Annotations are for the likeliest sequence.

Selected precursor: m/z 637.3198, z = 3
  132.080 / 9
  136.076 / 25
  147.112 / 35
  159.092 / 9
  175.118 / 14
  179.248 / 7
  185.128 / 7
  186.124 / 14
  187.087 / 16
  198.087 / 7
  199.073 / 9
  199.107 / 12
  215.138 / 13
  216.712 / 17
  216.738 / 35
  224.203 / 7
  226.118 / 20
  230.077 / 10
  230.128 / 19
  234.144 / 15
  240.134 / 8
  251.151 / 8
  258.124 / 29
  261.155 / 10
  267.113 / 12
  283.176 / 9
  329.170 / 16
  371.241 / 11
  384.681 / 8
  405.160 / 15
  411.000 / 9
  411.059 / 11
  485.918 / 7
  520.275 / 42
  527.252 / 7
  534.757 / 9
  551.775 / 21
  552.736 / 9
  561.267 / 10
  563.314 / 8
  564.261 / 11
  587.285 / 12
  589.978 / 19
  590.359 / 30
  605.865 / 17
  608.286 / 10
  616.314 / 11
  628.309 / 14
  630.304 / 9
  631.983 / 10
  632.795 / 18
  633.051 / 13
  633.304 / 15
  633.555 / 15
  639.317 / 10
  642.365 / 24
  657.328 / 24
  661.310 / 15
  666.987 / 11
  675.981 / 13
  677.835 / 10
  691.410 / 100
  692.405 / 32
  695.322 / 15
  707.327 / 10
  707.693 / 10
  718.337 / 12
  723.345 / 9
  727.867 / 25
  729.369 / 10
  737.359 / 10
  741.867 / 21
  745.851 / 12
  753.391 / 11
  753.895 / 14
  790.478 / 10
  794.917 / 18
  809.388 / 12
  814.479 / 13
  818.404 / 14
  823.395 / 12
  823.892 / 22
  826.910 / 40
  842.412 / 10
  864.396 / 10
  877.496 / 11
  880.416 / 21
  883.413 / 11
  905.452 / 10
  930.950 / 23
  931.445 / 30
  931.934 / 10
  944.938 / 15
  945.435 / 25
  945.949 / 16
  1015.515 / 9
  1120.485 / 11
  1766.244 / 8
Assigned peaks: {"691.41": "y6", "826.91": "y15^2", "147.11": "y1", "590.36": "y5", "258.12": "b2", "230.13": "a2", "794.92": "y15-CH4SO^2", "405.16": "b3", "695.32": "b13-H2O^2", "818.40": "y15-NH3^2", "753.90": "y14^2+i", "753.39": "y14^2", "877.50": "y8", "1120.49": "b10", "790.48": "y7", "159.09": "Imm-W"}
Proposed sequence: AWM(+15.99)AEKDANSVTSSLRK
Estimated probability: 0.90
Alternative assignments: none close
Elemental formula: C80H132N24O28S
Calculated monoisotopic mass: 1908.9364 Da
Explained intensity: 25%
Backbone bonds with an ion: 7 of 16
Neutral mass: 1908.938 Da

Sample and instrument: The sample comes from Mus musculus. The sample: strain: NRAS-mutated mouse melanoma cells; material: cultured melanoma cells; medium: HAM F-12 with 10% fetal bovine serum; extract: anti-ARAF immunoprecipitation, on-bead tryptic digest. Protease: trypsin. The mass spectrometer used was Q Exactive HF-X, with HCD as the fragmentation method.